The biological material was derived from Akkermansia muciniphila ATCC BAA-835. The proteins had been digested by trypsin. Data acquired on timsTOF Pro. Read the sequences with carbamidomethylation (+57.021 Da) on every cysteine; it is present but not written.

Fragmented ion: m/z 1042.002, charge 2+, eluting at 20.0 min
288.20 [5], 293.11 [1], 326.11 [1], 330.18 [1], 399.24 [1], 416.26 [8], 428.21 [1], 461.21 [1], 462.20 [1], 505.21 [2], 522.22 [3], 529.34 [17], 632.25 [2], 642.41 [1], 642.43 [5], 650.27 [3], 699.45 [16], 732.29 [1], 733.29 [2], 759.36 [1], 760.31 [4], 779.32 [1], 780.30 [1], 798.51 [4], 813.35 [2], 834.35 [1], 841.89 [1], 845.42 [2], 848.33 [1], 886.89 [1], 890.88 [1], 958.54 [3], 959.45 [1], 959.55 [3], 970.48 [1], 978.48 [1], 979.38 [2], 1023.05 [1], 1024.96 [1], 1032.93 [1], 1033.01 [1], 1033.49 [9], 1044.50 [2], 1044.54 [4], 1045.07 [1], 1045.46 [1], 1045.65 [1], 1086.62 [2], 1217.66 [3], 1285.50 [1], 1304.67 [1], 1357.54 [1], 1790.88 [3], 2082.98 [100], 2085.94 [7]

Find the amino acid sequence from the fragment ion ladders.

The precursor at m/z 1042.002, charge 2+, has a neutral mass of 2081.989 Da.

The y ions, taken from the C-terminus, build up from water plus a proton (19.018):
y2 288.20: +269.18 = possibly L/I + R
y3 416.26: +128.06 = Q
y4 529.34: +113.08 = L/I
y5 642.43: +113.09 = L/I
y6 699.45: +57.02 = G
y7 798.51: +99.06 = V
y8 958.54: +160.03 = C(+57.02)
y9 1086.62: +128.08 = Q
y10 1217.66: +131.04 = M
y ion 1790.88: +573.22 = an open gap
Spacing between the final y ion and MH+: 292.12 = possibly E + Y

Reading from the N-terminal end, the b series starts at a proton (1.007):
b2 293.11: +292.10 = possibly E + Y
b4 522.22: +229.11 = possibly Q + T
b5 650.27: +128.05 = Q
b6 779.32: +129.05 = E
b ion 1285.50: +506.18 = an open gap

Between the cleavages of b 779.32 and y 1217.66, by the precursor mass: 87.02 = S

Combined: <292.10><229.11>QESMQCVGLLQ<269.18>. These steps give only the mass of each gap. L = Leu or Ile.

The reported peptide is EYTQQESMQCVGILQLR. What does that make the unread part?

292.10 = EY (calculated 292.106)
229.11 = TQ (calculated 229.106)
269.18 = LR (calculated 269.185)
Whole peptide: calculated 2081.987 Da, measured 2081.989.

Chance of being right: 0.99
Fragment annotation: 288.20 [y(2)]; 416.26 [y(3)]; 529.34 [y(4)]; 642.43 [y(5)]; 699.45 [y(6)]; 798.51 [y(7)]; 958.54 [y(8)]; 1086.62 [y(9)]; 1217.66 [y(10)]; 1304.67 [y(11)]; 845.42 [y(14)++]; 1790.88 [y(15)]; 293.11 [b(2)]; 522.22 [b(4)]; 650.27 [b(5)]; 779.32 [b(6)]; 1285.50 [b(10)]; 399.24 [y(3)-NH3]; 848.33 [b(7)-H2O]; 979.38 [b(8)-H2O]; 1033.01 [precursor-H2O++]; 1033.49 [precursor-NH3++]; 2082.98 [precursor]; 959.55 [y(8) iso1]